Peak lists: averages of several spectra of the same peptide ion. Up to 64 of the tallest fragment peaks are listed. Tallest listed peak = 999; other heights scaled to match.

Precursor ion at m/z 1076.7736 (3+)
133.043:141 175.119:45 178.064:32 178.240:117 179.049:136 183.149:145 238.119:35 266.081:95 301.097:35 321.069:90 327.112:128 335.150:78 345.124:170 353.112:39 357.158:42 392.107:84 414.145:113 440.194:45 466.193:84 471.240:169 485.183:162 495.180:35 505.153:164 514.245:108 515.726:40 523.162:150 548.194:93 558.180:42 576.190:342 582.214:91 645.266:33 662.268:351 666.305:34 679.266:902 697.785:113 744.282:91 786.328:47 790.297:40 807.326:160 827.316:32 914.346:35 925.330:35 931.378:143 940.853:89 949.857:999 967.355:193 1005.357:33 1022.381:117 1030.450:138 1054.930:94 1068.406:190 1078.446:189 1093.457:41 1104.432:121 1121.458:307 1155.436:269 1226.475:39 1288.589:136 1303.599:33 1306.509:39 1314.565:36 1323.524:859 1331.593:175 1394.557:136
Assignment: PVC(cam)RSTC(cam)C(cam)VPIPSC(cam)C(cam)APASTC(cam)QPSC(cam)C(cam)R
Conf.: very high
Mods: carbamidomethylation on C3, carbamidomethylation on C7, carbamidomethylation on C8, carbamidomethylation on C14, carbamidomethylation on C15, carbamidomethylation on C21, carbamidomethylation on C25 and carbamidomethylation on C26
Monoisotopic mass: 3227.2990 Da
Intensity explained: 64%
Protein match: Keratin-associated protein 10-3 (KRTAP10-3, P60369)
Organism: Homo sapiens
Identified fragments:
133.043,Imm-C(cam)
175.119,y1
321.069,int(C(cam)C(cam))
327.112,int(PSC(cam)-H2O)
335.150,y2
345.124,int(PSC(cam))
357.158,b3
392.107,int(C(cam)C(cam)A)
495.180,y3
505.153,int(PSC(cam)C(cam))
576.190,int(PSC(cam)C(cam)A)
582.214,y4
645.266,int(PASTC(cam)Q)
662.268,y11^2+
679.266,y5
697.785,y12^2+
790.297,y6-NH3
807.326,y6
940.853,y16-H2O^2+
949.857,y16^2+
967.355,y7
1054.930,y18^2+
1068.406,y8
1155.436,y9
1226.475,y10
1306.509,y11-NH3
1323.524,y11
1394.557,y12

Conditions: Taxon: Homo sapiens. The spectra were recorded with HCD fragmentation.